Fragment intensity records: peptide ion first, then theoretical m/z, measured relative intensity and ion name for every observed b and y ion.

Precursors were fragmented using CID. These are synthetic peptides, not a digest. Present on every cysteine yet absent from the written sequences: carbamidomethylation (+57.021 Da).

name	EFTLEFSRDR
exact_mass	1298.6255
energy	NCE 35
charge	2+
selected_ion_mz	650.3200
m/z	相対強度	帰属
277.12	5	b2
290.15	5	y2
340.68	15	y5++
378.17	6	b3
405.20	4	y6++
446.25	3	y3
461.74	7	y7++
491.25	4	b4
512.26	16	y8++
533.28	5	y4
563.26	1	b9++
585.80	95	y9++
620.29	14	b5
680.35	11	y5
767.36	3	b6
809.39	5	y6
854.39	1	b7
922.47	3	y7
1010.49	8	b8
1023.52	3	y8
1125.52	100	b9
1170.59	2	y9

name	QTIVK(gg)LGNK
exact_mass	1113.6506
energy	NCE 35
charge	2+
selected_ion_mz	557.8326
m/z	相対強度	帰属
230.11	12	b2
261.16	23	y2
318.18	72	y3
337.20	2	y5++
343.20	13	b3
386.74	23	y6++
399.25	5	b6++
427.76	12	b7++
431.26	93	y4
442.27	25	b4
443.28	100	y7++
484.78	23	b8++
493.80	14	y8++
673.40	77	y5
684.40	20	b5
772.47	45	y6
797.49	8	b6
854.51	16	b7
885.55	36	y7
968.55	21	b8
986.60	12	y8

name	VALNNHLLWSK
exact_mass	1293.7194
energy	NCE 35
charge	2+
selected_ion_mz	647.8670
m/z	相対強度	帰属
234.14	28	y2
284.20	7	b3
325.17	1	b6++
381.72	2	b7++
398.24	3	b4
420.22	77	y3
438.26	1	b8++
449.25	3	y7++
506.27	26	y8++
512.28	9	b5
531.30	2	b9++
533.31	56	y4
562.81	100	y9++
574.81	4	b10++
598.33	72	y10++
762.43	44	b7
783.45	32	y6
875.51	63	b8
897.49	32	y7
1011.54	48	y8
1061.59	52	b9
1124.62	13	y9
1148.62	14	b10
1195.66	1	y10

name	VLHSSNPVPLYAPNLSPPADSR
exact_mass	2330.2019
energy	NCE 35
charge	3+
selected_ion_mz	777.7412
m/z	相対強度	帰属
262.15	8	y2
321.66	9	y6++
368.19	6	b7++
377.18	2	y3
417.73	7	b8++
448.22	1	y4
466.25	2	b9++
522.80	1	b10++
524.28	1	b5
527.27	52	y10++
545.27	4	y5
562.79	17	y11++
604.33	15	b11++
638.33	8	b6
639.85	47	b12++
642.32	84	y6
644.32	9	y12++
688.37	4	b13++
729.35	53	y7
735.38	4	b7
745.39	8	b14++
749.39	88	y14++
801.94	39	b15++
834.45	49	b8
842.44	9	y8
845.45	100	b16++
847.45	6	y16++
893.98	3	b17++
931.50	2	b9
956.48	5	y9
978.02	1	b19++
1035.54	13	b20++
1044.58	9	b10
1053.53	66	y10
1060.03	3	y20++
1079.05	1	b21++
1124.57	12	y11
1207.65	11	b11
1278.68	39	b12
1287.63	3	y12
1497.77	8	y14
1689.90	4	b16

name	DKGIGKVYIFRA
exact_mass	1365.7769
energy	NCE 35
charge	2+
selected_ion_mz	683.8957
m/z	相対強度	帰属
244.13	2	b2
301.15	2	b3
393.22	5	y3
414.23	6	b4
448.77	1	y7++
471.26	2	b5
477.28	3	y8++
506.31	6	y4
533.82	2	y9++
561.32	3	b10++
562.33	33	y10++
599.35	7	b6
626.38	100	y11++
639.37	17	b11++
669.37	28	y5
698.42	3	b7
768.44	28	y6
861.48	3	b8
896.54	11	y7
953.56	48	y8
974.57	3	b9
1066.64	7	y9
1121.64	2	b10
1123.66	14	y10

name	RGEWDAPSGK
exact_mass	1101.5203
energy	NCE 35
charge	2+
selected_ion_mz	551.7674
m/z	相対強度	帰属
204.13	4	y2
291.17	5	y3
343.17	4	b3
388.22	20	y4
406.69	2	b7++
459.26	63	y5
529.25	3	b4
574.28	1	y6
644.28	100	b5
715.32	37	b6
760.36	4	y7
812.37	2	b7
899.40	10	b8
946.43	2	y9
956.42	10	b9

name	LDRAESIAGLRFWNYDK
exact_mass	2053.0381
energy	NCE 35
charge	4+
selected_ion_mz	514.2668
m/z	相対強度	帰属
293.15	2	b5++
336.67	2	b6++
385.22	1	b3
393.21	10	b7++
423.88	18	y10+++
425.20	1	y3
428.73	8	b8++
436.70	1	y6++
443.91	1	b12+++
456.26	1	b4
461.58	6	y11+++
490.59	2	y12+++
505.94	12	b13+++
571.29	6	y8++
585.30	6	b5
599.80	36	y9++
609.32	3	y15+++
635.32	100	y10++
636.65	16	b16+++
647.66	7	y16+++
672.33	19	b6
691.86	4	y11++
725.33	1	y5
735.38	6	y12++
785.42	7	b7

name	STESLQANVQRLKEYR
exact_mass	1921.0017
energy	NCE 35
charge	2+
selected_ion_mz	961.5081
m/z	相対強度	帰属
318.13	2	b3
338.18	49	y2
405.16	2	b4
467.22	8	y3
518.25	2	b5
595.32	14	y4
603.34	4	y9++
607.81	1	b11++
638.86	5	y10++
646.30	1	b6
702.89	5	y11++
708.40	20	y5
717.34	3	b7
728.40	1	b13++
759.43	7	y12++
792.92	8	b14++
802.95	100	y13++
831.38	3	b8
864.51	6	y6
867.47	13	y14++
874.45	4	b15++
917.99	9	y15++
930.45	26	b9
992.56	3	y7
1058.51	2	b10
1091.63	1	y8
1214.61	18	b11
1276.71	2	y10
1327.70	9	b12
1404.77	1	y11
1455.79	23	b13
1584.83	64	b14
1747.90	19	b15

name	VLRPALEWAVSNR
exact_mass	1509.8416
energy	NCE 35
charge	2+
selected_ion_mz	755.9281
m/z	相対強度	帰属
289.16	1	y2
325.72	1	b6++
369.26	25	b3
376.19	3	y3
475.26	4	y4
483.28	2	b8++
518.80	7	b9++
537.35	2	b5
546.30	5	y5
568.33	1	b10++
571.80	4	y10++
611.85	2	b11++
649.85	4	y11++
650.43	9	b6
668.87	3	b12++
706.39	5	y12++
732.38	43	y6
779.48	28	b7
861.42	9	y7
965.56	7	b8
974.51	7	y8
1036.59	12	b9
1045.54	4	y9
1135.66	17	b10
1142.60	100	y10
1222.69	4	b11
1336.74	11	b12

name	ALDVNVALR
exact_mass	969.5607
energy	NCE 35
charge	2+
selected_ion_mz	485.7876
m/z	相対強度	帰属
175.12	6	y1
185.13	20	b2
288.20	15	y2
300.16	18	b3
359.24	32	y3
393.73	4	y7++
399.22	17	b4
450.27	7	y8++
458.31	12	y4
513.27	6	b5
572.35	47	y5
612.34	16	b6
671.42	20	y6
683.37	9	b7
786.45	100	y7
796.46	8	b8

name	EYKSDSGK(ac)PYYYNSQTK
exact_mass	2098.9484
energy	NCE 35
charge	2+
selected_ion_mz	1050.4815
m/z	相対強度	帰属
376.22	1	y3
463.25	2	y4
508.24	2	b4
577.29	7	y5
623.27	5	b5
667.32	1	y10++
710.30	2	b6
740.36	14	y6
767.32	2	b7
862.88	2	b14++
903.42	15	y7
904.43	23	y15++
937.43	20	b8
977.43	3	b16++
985.96	18	y16++
1034.48	6	b9
1066.48	2	y8
1163.54	100	y9
1197.54	5	b10
1333.64	5	y10
1360.61	6	b11
1390.66	5	y11
1477.70	18	y12
1523.67	3	b12
1592.72	4	y13
1637.71	4	b13
1679.75	8	y14
1852.80	1	b15

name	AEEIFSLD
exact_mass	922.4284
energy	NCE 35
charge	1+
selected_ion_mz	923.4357
m/z	相対強度	帰属
330.13	4	b3
443.21	6	b4
481.23	10	y4
590.28	21	b5
594.31	6	y5
677.31	22	b6
723.36	4	y6
790.40	100	b7

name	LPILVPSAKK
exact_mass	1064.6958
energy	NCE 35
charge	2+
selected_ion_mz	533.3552
m/z	相対強度	帰属
211.14	11	b2
275.21	1	y2
324.23	18	b3
346.24	2	y3
428.29	13	y8++
433.28	3	y4
437.31	11	b4
476.81	100	y9++
536.38	2	b5
629.40	34	y6
633.43	2	b6
742.48	39	y7
791.50	2	b8
855.57	26	y8
919.60	6	b9
952.62	3	y9